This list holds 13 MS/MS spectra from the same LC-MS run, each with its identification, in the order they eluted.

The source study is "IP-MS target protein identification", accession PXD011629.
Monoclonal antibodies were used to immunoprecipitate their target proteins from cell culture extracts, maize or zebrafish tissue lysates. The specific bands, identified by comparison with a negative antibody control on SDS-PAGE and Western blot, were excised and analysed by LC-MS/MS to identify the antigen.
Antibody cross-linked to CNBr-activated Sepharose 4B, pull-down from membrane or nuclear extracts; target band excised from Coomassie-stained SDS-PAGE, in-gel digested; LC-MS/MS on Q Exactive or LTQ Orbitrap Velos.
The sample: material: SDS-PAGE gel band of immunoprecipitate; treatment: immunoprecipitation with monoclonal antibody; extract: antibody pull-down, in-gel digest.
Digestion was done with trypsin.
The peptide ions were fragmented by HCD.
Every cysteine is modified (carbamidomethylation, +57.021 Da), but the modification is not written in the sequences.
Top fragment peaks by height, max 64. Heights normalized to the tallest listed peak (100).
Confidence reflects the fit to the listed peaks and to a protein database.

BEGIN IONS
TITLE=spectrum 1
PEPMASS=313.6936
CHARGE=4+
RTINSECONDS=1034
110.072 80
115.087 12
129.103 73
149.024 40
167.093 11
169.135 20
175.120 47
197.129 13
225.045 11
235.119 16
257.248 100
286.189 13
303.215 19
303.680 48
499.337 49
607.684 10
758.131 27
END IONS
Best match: KDGKPVQPVKR
P(correct): 0.90
Modified residues: none
Elemental formula: C55H98N18O15
Mass error: -0.5 ppm
Share of listed intensity explained: 22%
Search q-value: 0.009
Neutral mass: 1250.745 Da
Peak annotations: 499.34 y_4; 175.12 y_1; 303.22 y_2; 286.19 y_2-NH3

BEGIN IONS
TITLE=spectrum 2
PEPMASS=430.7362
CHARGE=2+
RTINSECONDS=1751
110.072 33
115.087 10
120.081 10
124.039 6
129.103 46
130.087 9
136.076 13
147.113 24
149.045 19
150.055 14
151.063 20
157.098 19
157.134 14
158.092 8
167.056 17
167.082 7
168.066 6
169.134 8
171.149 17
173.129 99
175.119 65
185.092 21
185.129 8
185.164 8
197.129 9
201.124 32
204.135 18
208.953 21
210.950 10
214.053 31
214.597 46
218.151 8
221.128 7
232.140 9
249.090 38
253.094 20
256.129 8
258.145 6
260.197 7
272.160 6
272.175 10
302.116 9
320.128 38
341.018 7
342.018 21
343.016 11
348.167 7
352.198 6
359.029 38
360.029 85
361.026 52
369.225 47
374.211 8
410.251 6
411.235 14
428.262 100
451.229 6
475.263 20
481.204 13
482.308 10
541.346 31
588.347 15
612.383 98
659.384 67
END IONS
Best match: TM(+15.99)ALPVGR
P(correct): 0.99
Modified residues: oxidation on M2
Elemental formula: C36H65N11O11S
Mass error: -0.8 ppm
Share of listed intensity explained: 30%
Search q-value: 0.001
Neutral mass: 859.458 Da
Peak annotations: 428.26 y_4; 612.38 y_6; 175.12 y_1; 249.09 b_2; 320.13 b_3; 541.35 y_5; 185.09 b_2-CH4SO; 411.24 y_4-NH3; 302.12 b_3-H2O; 232.14 y_2; 256.13 b_3-CH4SO; 158.09 y_1-NH3; 410.25 y_4-H2O

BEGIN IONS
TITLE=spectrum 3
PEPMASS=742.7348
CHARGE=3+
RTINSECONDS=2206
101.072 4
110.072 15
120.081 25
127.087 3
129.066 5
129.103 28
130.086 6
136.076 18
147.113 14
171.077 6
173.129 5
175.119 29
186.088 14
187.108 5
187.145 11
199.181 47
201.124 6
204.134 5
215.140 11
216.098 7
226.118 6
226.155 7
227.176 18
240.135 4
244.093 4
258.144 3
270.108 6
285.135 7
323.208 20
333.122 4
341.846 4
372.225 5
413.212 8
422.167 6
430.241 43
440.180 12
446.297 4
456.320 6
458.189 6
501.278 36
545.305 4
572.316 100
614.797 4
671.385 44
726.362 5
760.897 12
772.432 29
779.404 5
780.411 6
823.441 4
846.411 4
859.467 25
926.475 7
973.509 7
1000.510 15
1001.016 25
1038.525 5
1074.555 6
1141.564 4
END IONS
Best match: LLPPKPSSQGFTNSTVAAPSAR
P(correct): 0.90
Modified residues: none
Elemental formula: C98H160N28O31
Mass error: +1.0 ppm
Share of listed intensity explained: 67%
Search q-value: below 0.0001
Neutral mass: 2225.183 Da
Peak annotations: 572.32 y_6; 199.18 a_2; 671.39 y_7; 430.24 y_4; 501.28 y_5; 175.12 y_1; 772.43 y_8; 859.47 y_9; 120.08 imm. F; 1001.02 y_20++ isotope; 323.21 int PPK; 227.18 b_2; 1000.51 y_20++; 186.09 int QG; 413.21 y_4-NH3; 226.16 int PK; 973.51 y_10; 216.10 int SQ; 1074.56 y_11; 201.12 int TV; 173.13 int TV-CO; 101.07 imm. Q; 240.14 int AAP

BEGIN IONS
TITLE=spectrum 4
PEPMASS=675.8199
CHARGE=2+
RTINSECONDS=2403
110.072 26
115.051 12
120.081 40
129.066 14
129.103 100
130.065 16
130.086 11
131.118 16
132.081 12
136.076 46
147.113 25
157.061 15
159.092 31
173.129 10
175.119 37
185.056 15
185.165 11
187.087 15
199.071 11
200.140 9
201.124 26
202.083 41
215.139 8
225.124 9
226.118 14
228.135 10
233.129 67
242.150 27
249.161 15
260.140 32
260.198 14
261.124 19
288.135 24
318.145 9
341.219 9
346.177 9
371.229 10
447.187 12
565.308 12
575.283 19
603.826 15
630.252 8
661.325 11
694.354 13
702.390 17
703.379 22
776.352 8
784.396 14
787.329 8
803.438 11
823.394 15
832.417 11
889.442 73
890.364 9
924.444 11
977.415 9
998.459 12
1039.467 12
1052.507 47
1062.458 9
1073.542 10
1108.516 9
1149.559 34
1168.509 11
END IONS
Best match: SNPYGEWQEIK
P(correct): 0.99
Modified residues: none
Elemental formula: C61H87N15O20
Mass error: +0.0 ppm
Share of listed intensity explained: 42%
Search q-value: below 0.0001
Neutral mass: 1349.625 Da
Peak annotations: 129.10 y_1-H2O; 889.44 y_7; 1052.51 y_8; 136.08 imm. Y; 202.08 b_2; 1149.56 y_9; 159.09 imm. W; 147.11 y_1; 703.38 y_5; 575.28 y_9++; 185.06 b_2-NH3; 260.20 y_2; 447.19 int PYGE; 130.09 y_1-NH3; 832.42 y_6; 371.23 y_3-H2O; 318.15 int PYG; 630.25 b_6-H2O

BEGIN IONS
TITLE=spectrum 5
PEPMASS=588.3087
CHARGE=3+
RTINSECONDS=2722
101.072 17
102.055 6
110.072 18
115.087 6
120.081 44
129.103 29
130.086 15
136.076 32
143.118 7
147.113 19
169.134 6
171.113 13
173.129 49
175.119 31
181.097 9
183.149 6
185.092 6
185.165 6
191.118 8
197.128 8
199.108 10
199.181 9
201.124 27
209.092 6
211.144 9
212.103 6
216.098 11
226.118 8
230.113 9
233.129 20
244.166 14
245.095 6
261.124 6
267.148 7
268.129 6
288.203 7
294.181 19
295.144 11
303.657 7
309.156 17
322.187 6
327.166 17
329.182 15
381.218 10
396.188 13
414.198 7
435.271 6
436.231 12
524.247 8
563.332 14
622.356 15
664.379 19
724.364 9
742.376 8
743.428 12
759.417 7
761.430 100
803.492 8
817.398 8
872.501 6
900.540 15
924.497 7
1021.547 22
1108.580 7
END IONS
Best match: TVQPTQSPYPTQLFR
P(correct): 0.99
Modified residues: none
Elemental formula: C80H123N21O24
Mass error: -0.4 ppm
Share of listed intensity explained: 64%
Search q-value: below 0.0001
Neutral mass: 1761.904 Da
Peak annotations: 761.43 y_6; 173.13 a_2; 120.08 imm. F; 136.08 imm. Y; 175.12 y_1; 201.12 b_2; 1021.55 y_8; 233.13 int PY-CO; 664.38 y_5; 327.17 int QPT; 309.16 int QPT-H2O; 101.07 imm. Q; 329.18 b_3; 563.33 y_4; 171.11 int PT-CO; 743.43 y_6-H2O; 216.10 int QS; 199.11 int PT; 381.22 y_6++; 181.10 int PT-H2O; 724.36 b_7-H2O; 230.11 int TQ; 226.12 int QP; 742.38 b_7; 924.50 y_7; 414.20 int PTQS; 1108.58 y_9; 322.19 y_2; 435.27 y_3; 185.09 int SP; 261.12 int PY; 212.10 int TQ-H2O

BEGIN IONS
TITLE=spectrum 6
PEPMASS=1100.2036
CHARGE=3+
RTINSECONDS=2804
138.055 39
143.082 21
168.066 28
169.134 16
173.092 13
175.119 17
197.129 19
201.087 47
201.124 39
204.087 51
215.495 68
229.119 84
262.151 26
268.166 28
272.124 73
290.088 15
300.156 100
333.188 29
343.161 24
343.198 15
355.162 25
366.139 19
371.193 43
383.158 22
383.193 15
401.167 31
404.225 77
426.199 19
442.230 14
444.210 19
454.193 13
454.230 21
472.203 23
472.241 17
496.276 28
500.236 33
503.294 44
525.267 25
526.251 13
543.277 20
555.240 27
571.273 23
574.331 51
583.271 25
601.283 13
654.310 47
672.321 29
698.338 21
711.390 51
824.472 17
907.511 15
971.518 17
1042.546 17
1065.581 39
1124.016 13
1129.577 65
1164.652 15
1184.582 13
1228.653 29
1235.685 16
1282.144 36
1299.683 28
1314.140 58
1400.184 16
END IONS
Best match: VEAAEATPVALDSDTSGAENAAVSAM(+15.99)LHAVAASR
P(correct): 0.99
Modified residues: oxidation on M26
Elemental formula: C136H224N40O53S
Mass error: +3.2 ppm
Share of listed intensity explained: 73%
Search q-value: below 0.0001
Neutral mass: 3297.589 Da
Peak annotations: 300.16 b_3; 229.12 b_2; 404.23 y_4; 272.12 int EAA; 1129.58 y_11; 1314.14 y_27++; 574.33 y_6; 711.39 y_7; 201.09 int EA; 654.31 b_7-H2O; 503.29 y_5; 371.19 b_4; 1065.58 y_11-CH4SO; 201.12 a_2; 1282.14 y_27-CH4SO++; 500.24 b_5; 401.17 int EAAE; 333.19 y_3; 1228.65 y_12; 672.32 b_7; 268.17 int PVA; 496.28 int PVALD; 1299.68 y_13; 262.15 y_2; 343.16 int AAEA; 571.27 b_6; 143.08 int AA; 543.28 a_6; 197.13 int PV; 971.52 y_9; 472.24 a_5; 1042.55 y_10; 175.12 y_1; 824.47 y_8; 1235.69 y_13-CH4SO; 169.13 int PV-CO; 1400.18 y_29++; 343.20 a_4; 1164.65 y_12-CH4SO; 907.51 y_9-CH4SO; 173.09 int AT; 1124.02 y_23++

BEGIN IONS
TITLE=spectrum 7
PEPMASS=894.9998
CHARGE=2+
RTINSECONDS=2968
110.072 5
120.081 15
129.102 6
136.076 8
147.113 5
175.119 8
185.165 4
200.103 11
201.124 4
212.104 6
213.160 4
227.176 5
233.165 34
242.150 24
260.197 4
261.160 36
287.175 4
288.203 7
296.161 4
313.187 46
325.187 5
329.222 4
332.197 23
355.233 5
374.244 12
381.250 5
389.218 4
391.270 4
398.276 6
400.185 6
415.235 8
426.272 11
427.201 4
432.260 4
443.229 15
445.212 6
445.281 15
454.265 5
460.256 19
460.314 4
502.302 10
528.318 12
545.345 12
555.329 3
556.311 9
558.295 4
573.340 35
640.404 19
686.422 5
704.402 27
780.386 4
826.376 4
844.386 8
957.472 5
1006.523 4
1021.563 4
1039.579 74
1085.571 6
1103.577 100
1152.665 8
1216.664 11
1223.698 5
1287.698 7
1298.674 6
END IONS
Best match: FILQAIPSSQPM(+15.99)TVLK
P(correct): 0.99
Modified residues: oxidation on M12
Elemental formula: C82H137N19O23S
Mass error: -0.3 ppm
Share of listed intensity explained: 74%
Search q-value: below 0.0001
Neutral mass: 1787.985 Da
Peak annotations: 1103.58 y_10; 1039.58 y_10-CH4SO; 313.19 int LQA; 261.16 b_2; 573.34 b_5; 233.17 a_2; 704.40 y_6; 242.15 int LQ; 640.40 y_6-CH4SO; 120.08 imm. F; 545.35 a_5; 374.24 b_3; 200.10 int QA; 426.27 int ILQA; 1216.66 y_11; 502.30 b_4; 556.31 b_5-NH3; 1152.67 y_11-CH4SO; 1287.70 y_12; 445.21 int PM(+15.99)TV; 400.19 int PSSQ; 1085.57 y_10-H2O; 129.10 y_1-H2O; 355.23 int ILQ; 1223.70 y_12-CH4SO; 147.11 y_1; 686.42 b_6; 227.18 int IL; 1006.52 y_9; 213.16 int VL; 185.17 int VL-CO; 260.20 y_2; 201.12 int TV; 558.30 int PM(+15.99)TVL; 460.31 y_4; 555.33 b_5-H2O

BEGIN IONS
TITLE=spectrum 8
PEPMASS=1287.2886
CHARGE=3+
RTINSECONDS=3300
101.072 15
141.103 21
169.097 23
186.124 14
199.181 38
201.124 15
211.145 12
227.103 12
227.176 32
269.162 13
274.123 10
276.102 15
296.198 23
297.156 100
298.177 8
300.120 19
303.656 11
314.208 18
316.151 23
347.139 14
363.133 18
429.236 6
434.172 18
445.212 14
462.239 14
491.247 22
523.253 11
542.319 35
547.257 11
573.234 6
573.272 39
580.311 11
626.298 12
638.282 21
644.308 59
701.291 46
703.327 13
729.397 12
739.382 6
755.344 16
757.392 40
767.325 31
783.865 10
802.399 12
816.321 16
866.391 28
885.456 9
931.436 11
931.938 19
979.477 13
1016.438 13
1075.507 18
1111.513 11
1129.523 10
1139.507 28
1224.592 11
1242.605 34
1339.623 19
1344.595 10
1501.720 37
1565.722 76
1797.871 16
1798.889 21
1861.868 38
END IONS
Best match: IISLDPSDCLQPLSM(+15.99)QALPAQPESLCIVEM(+15.99)GGTEK
P(correct): 0.85
Modified residues: oxidation on M15 and oxidation on M30
Elemental formula: C163H271N41O58S4
Mass error: +1.0 ppm
Share of listed intensity explained: 75%
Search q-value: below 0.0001
Neutral mass: 3858.844 Da
Peak annotations: 297.16 int PAQ; 1565.72 y_14; 644.31 int PLSM(+15.99)QA; 701.29 int PSDCLQ; 573.27 int PLSM(+15.99)Q; 199.18 a_2; 1861.87 y_17; 1501.72 y_14-CH4SO; 542.32 b_5; 1242.61 b_11; 227.18 b_2; 767.33 y_7; 866.39 y_8; 1139.51 y_10; 316.15 int SLD; 296.20 b_3-H2O; 491.25 y_5; 638.28 y_6; 1798.89 y_17-CH4SO isotope; 300.12 int DPS; 931.94 y_17++ isotope; 1339.62 y_12; 434.17 int SM(+15.99)QA; 314.21 b_3; 363.13 int SM(+15.99)Q; 1075.51 y_10-CH4SO; 1797.87 y_17-CH4SO; 101.07 imm. Q; 347.14 int M(+15.99)QA; 445.21 int PLSM(+15.99); 703.33 y_7-CH4SO; 979.48 y_9; 802.40 y_8-CH4SO; 931.44 y_17++; 523.25 int PAQPE; 1224.59 b_11-H2O; 298.18 int PLS; 573.23 int PSDCL; 429.24 int ISLD

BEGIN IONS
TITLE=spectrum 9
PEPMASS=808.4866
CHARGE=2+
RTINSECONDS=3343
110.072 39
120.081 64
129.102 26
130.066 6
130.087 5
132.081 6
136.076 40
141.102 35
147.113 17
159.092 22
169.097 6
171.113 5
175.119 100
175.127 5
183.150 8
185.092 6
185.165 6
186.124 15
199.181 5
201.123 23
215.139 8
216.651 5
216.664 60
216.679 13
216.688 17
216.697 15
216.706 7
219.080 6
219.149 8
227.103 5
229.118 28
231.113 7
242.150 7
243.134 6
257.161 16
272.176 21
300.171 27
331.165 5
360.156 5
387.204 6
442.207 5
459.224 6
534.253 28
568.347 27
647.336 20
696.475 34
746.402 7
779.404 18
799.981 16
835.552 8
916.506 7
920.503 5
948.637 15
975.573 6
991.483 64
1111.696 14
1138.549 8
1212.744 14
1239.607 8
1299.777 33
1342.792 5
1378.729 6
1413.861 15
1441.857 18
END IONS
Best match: LWSTYLRPLLVVR
P(correct): 0.90
Modified residues: none
Elemental formula: C78H126N20O17
Mass error: -1.4 ppm
Share of listed intensity explained: 37%
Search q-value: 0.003
Neutral mass: 1614.959 Da
Peak annotations: 175.12 y_1; 136.08 imm. Y; 696.48 y_6; 1299.78 y_11-NH3; 300.17 b_2; 159.09 imm. W; 272.18 a_2; 1441.86 b_12; 799.98 prec-NH3++; 257.16 y_2-NH3; 948.64 y_8-NH3; 1413.86 a_12; 1212.74 y_10-NH3; 1111.70 y_9-NH3; 835.55 y_7-NH3; 387.20 b_3; 920.50 b_7; 1342.79 b_11

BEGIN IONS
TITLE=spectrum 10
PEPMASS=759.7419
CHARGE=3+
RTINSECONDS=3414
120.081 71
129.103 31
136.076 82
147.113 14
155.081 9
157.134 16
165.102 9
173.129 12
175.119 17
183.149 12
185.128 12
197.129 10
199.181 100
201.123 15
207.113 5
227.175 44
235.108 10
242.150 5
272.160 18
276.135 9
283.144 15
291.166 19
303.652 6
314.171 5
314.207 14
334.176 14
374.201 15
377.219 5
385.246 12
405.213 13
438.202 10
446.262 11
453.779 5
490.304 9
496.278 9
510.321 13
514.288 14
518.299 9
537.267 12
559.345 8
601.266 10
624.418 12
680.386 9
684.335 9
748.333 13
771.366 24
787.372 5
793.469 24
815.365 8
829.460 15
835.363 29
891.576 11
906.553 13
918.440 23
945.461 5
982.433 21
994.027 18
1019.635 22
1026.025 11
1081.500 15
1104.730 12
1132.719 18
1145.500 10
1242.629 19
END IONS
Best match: LLLQRPGLQLYFSFYM(+15.99)GSK
P(correct): 0.99
Modified residues: oxidation on M16
Elemental formula: C108H165N25O27S
Mass error: +0.5 ppm
Share of listed intensity explained: 67%
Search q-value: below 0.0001
Neutral mass: 2276.204 Da
Peak annotations: 199.18 a_2; 136.08 imm. Y; 120.08 imm. F; 227.18 b_2; 129.10 y_1-H2O; 835.36 y_7; 771.37 y_7-CH4SO; 918.44 y_8-CH4SO; 1019.64 b_9; 982.43 y_8; 291.17 y_3; 994.03 b_16++; 1132.72 b_10; 374.20 y_4-CH4SO; 1081.50 y_9-CH4SO; 147.11 y_1; 405.21 int QLY; 748.33 y_6; 510.32 b_9++; 1104.73 a_10; 624.42 b_5; 537.27 y_5-CH4SO; 891.58 b_8; 1026.03 y_17++; 438.20 y_4; 601.27 y_5; 1145.50 y_9; 235.11 int FS; 518.30 int LQLY; 155.08 int PG; 684.34 y_6-CH4SO; 242.15 int LQ; 207.11 int FS-CO

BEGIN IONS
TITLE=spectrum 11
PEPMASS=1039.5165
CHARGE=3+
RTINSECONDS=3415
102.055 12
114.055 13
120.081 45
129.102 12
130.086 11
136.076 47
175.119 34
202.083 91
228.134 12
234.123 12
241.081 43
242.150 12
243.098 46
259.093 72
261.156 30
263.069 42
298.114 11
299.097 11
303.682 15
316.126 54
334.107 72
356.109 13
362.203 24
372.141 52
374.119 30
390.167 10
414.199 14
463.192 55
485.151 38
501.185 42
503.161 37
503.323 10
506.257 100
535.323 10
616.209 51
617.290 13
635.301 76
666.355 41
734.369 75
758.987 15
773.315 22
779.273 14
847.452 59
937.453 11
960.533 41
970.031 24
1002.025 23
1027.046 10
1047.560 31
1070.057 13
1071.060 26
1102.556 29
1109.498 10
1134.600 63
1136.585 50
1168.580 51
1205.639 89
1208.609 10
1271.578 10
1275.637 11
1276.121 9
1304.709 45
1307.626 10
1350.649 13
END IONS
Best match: NSNFPSNM(+15.99)HLLQGDLQVASSLLVEGSTGGK
P(correct): 0.99
Modified residues: oxidation on M8
Elemental formula: C132H214N38O47S
Mass error: +1.0 ppm
Share of listed intensity explained: 48%
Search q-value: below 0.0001
Neutral mass: 3115.528 Da
Peak annotations: 506.26 y_6; 202.08 b_2; 1205.64 y_13; 635.30 y_7; 734.37 y_8; 1134.60 y_12; 847.45 y_9; 463.19 b_4; 316.13 b_3; 1304.71 y_14; 120.08 imm. F; 960.53 y_10; 1047.56 y_11; 261.16 y_3; 362.20 y_4; 414.20 int LQGD; 617.29 y_7-H2O; 242.15 int LQ; 228.13 int QV; 129.10 y_1-H2O; 102.06 imm. E; 130.09 y_1-NH3; 298.11 b_3-H2O; 299.10 b_3-NH3; 1271.58 b_11

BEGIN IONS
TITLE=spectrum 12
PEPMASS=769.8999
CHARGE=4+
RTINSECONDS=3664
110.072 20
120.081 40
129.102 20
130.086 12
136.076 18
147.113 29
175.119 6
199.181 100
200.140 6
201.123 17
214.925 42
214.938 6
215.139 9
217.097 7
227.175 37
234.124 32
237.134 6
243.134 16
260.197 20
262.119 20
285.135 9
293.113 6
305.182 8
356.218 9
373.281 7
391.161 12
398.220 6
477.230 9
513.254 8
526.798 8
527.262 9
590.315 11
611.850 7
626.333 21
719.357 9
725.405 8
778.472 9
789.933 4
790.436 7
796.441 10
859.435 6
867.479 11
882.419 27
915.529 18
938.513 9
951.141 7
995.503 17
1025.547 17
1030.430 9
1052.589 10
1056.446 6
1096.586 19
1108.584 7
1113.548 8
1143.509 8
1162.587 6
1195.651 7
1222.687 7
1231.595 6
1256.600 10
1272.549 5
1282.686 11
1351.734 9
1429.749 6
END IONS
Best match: LLELFHVCEDLENIEGLHHLYEIIK
P(correct): 0.99
Modified residues: only the fixed ones
Elemental formula: C141H218N34O41S
Mass error: -1.1 ppm
Share of listed intensity explained: 53%
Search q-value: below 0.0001
Neutral mass: 3075.570 Da
Peak annotations: 199.18 a_2; 120.08 imm. F; 227.18 b_2; 147.11 y_1; 129.10 y_1-H2O; 110.07 imm. H; 260.20 y_2; 915.53 y_7; 136.08 imm. Y; 243.13 int LE; 130.09 y_1-NH3; 1052.59 y_8; 1256.60 b_10; 778.47 y_6; 527.26 int ELFH; 1351.73 y_11; 215.14 int LE-CO; 285.14 int FH; 356.22 b_3; 526.80 y_8++; 1222.69 y_10; 373.28 y_3; 611.85 y_10++; 790.44 y_13++ isotope; 293.11 int YE; 237.13 int HV; 398.22 int LFH; 1162.59 y_19++; 789.93 y_13++
Probably co-isolated: NFESLSEAFSVASAAAVLSHNR [z=3] - 175.12 y_1; 262.12 b_2; 391.16 b_3; 513.25 y_4; 626.33 y_5; 725.41 y_6; 796.44 y_7; 867.48 y_8; 938.51 y_9; 1025.55 y_10; 1096.59 y_11; 1195.65 y_12; 1282.69 y_13; 1429.75 y_14

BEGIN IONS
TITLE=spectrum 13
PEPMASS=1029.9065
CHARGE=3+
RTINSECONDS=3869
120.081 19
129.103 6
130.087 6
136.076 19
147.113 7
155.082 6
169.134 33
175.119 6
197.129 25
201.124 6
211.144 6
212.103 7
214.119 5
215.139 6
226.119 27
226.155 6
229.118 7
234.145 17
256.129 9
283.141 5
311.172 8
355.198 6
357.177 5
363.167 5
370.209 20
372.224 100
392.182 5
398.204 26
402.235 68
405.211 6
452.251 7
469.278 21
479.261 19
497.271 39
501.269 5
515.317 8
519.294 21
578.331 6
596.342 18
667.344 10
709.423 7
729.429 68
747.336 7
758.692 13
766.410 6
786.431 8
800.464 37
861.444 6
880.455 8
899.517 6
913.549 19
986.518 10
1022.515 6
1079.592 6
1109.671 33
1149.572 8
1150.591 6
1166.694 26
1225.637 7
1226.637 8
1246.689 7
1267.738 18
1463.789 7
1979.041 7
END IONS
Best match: SGGPVVVLVQLEREEEVTGPVIAPLFPQK
P(correct): 0.99
Modified residues: none
Elemental formula: C141H231N35O42
Mass error: -1.3 ppm
Share of listed intensity explained: 69%
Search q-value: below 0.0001
Neutral mass: 3086.698 Da
Peak annotations: 372.22 y_3; 729.43 y_6; 497.27 b_6; 800.46 y_7; 169.13 int PV-CO; 1109.67 y_10; 226.12 int PQ; 398.20 b_5; 1166.69 y_11; 197.13 int PV; 469.28 a_6; 519.29 y_4; 370.21 a_5; 913.55 y_8; 120.08 imm. F; 479.26 b_6-H2O; 596.34 b_7; 1267.74 y_12; 256.13 int TGP; 311.17 int GGPV; 1246.69 y_22++; 1979.04 b_19; 147.11 y_1; 229.12 int EV; 212.10 int GGP; 709.42 b_8; 201.12 int VT; 578.33 b_7-H2O; 129.10 y_1-H2O; 155.08 int GP; 355.20 y_3-NH3; 130.09 y_1-NH3; 211.14 int PL